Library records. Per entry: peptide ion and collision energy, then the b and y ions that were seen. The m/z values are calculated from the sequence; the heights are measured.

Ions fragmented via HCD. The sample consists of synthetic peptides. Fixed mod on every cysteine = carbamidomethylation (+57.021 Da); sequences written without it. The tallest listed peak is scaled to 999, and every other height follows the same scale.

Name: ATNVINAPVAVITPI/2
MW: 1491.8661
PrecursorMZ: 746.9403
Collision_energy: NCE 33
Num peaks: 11
132.10 12 y1
229.15 999 y2
287.14 77 b3
330.20 139 y3
386.20 113 b4
499.29 31 b5
613.33 21 b6
684.37 108 b7
880.49 18 b9
951.53 48 b10
1050.59 42 b11

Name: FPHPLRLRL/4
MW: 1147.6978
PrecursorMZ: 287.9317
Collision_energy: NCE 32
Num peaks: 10
256.51 28 y6+++
279.20 241 y4++
288.20 662 y2
302.20 60 y7+++
335.74 100 y5++
384.27 999 y6++
401.29 92 y3
452.80 314 y7++
557.39 30 y4
767.53 60 y6

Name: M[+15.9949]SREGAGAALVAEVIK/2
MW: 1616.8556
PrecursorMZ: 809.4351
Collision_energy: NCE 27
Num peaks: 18
147.11 601 y1
260.20 383 y2
359.27 250 y3
424.19 235 b9++
480.73 450 b10++
488.31 187 y4
530.27 757 b11++
559.34 245 y5
565.78 613 b12++
630.31 999 b13++
679.84 245 b14++
847.37 232 b9
960.46 361 b10
1059.53 365 b11
1130.56 147 b12
1259.60 346 b13
1358.67 513 b14
1471.76 309 b15

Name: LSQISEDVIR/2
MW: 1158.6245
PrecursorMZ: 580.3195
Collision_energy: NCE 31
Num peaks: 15
175.12 79 y1
201.12 80 b2
288.20 48 y2
329.18 144 b3
359.69 23 y6++
387.27 101 y3
442.27 23 b4
480.26 10 y8++
502.30 132 y4
523.78 8 y9++
631.34 139 y5
718.37 999 y6
831.46 578 y7
959.52 151 y8
1046.55 159 y9

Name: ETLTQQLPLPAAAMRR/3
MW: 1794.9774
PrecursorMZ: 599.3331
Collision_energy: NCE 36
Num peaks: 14
175.12 605 y1
231.10 122 b2
386.72 507 y7++
443.26 98 y8++
491.78 999 y9++
548.33 525 y10++
604.33 173 y5
612.36 390 y11++
676.39 437 y12++
726.91 620 y13++
772.42 329 y7
783.45 211 y14++
982.56 252 y9
1263.69 99 b12

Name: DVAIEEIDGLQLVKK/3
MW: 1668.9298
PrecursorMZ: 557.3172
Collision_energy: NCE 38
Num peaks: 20
147.11 200 y1
215.10 999 b2
275.21 368 y2
286.14 499 b3
374.28 207 y3
393.27 74 y7++
399.22 26 b4
450.78 85 y8++
487.36 199 y4
507.32 47 y9++
571.84 60 y10++
615.42 167 y5
636.36 56 y11++
657.31 21 b6
728.50 54 y6
785.52 440 y7
900.55 577 y8
1013.64 311 y9
1142.68 166 y10
1271.72 182 y11

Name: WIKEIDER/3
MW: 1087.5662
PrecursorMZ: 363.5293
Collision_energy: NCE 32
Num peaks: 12
175.12 225 y1
210.10 3 y3++
266.64 3 y4++
300.17 13 b2
304.16 999 y2
395.21 121 y6++
419.19 340 y3
451.75 15 y7++
532.27 197 y4
557.31 23 b4
661.32 610 y5
789.41 134 y6

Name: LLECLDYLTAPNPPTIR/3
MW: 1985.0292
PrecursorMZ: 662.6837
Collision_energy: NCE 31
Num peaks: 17
175.12 459 y1
227.18 204 b2
288.20 96 y2
292.18 495 y5++
389.25 44 y3
397.73 250 y7++
433.25 47 y8++
486.30 171 y4
516.25 82 b4
583.36 999 y5
629.33 75 b5
697.40 191 y6
744.36 178 b6
794.45 692 y7
865.49 106 y8
907.42 197 b7
966.54 181 y9

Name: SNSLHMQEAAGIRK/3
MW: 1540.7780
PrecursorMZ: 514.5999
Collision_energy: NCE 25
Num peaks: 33
147.11 20 y1
202.08 302 b2
237.16 36 y4++
272.68 89 y5++
289.11 66 b3
303.21 30 y2
308.20 187 y6++
335.65 9 b6++
372.72 28 y7++
399.68 36 b7++
402.20 8 b4
416.30 25 y3
436.75 26 y8++
464.20 152 b8++
473.32 359 y4
499.72 143 b9++
502.27 98 y9++
535.24 25 b10++
539.26 49 b5
544.36 432 y5
570.80 400 y10++
615.39 197 y6
627.34 221 y11++
670.30 34 b6
670.86 999 y12++
698.34 40 b13++
727.88 108 y13++
744.44 102 y7
798.36 63 b7
872.49 9 y8
927.40 122 b8
998.44 54 b9
1003.54 35 y9

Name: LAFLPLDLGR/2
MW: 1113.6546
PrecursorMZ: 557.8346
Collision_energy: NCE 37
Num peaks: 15
175.12 54 y1
185.13 312 b2
232.14 22 y2
287.17 133 y5++
332.20 238 b3
335.70 176 y6++
345.22 338 y3
392.24 6 y7++
445.28 5 b4
460.25 100 y4
573.34 80 y5
670.39 999 y6
783.47 119 y7
930.54 140 y8
1001.58 48 y9